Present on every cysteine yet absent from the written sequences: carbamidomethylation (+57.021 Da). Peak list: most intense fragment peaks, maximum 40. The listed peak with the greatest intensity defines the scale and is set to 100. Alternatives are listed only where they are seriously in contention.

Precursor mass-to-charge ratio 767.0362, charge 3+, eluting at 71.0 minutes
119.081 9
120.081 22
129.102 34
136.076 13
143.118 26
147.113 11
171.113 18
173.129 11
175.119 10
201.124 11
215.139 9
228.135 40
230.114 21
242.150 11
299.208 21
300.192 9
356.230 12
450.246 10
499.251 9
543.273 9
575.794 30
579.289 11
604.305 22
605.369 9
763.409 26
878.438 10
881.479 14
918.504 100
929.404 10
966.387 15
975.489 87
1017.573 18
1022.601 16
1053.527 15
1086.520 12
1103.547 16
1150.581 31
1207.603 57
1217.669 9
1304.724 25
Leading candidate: M[Oxidation]GDTVTFESVIQPDALEFQR
Posterior probability: 90%
Chemical formula: C100H155N25O35S
Theoretical neutral mass: 2298.0838 Da
Precursor mass error: +1.3 ppm
Intensity explained: 28%
Bonds covered: 7 of 19
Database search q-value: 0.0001
Taxon: Dehalobacter restrictus
Neutral mass: 2298.087 Da
Stretches of unproven order: M1-I11, A15-L16, F18-Q19
Ion assignments: imm. F 120.081, y1 175.119, SVI internal 300.192, y3 450.246, y9-H2O++ 543.273, y4 579.289, y6 763.409, y7 878.438, b9-H2O 966.387, y8 975.489, y9-NH3 1086.520, y9 1103.547

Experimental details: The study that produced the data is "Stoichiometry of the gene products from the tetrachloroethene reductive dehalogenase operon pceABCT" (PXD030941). Sample from Dehalobacter restrictus. The protein sample was treated with trypsin for digestion. Setup: Orbitrap Exploris 480, HCD.